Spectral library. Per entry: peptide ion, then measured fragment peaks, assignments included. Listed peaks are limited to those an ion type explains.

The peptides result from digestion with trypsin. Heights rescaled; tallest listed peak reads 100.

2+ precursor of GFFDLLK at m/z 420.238
[120.081 100] [immonium F]
[130.084 8] [y1-NH3]
[147.113 14] [y1]
[177.102 72] [a2]
[260.198 11] [y2]
[263.103 10] [FD internal]
[373.275 5] [y3]
[488.310 15] [y4]
[635.374 54] [y5]
[693.367 19] [b6]
Assignment confidence: very likely
Runners-up: GFFDILK (long shot)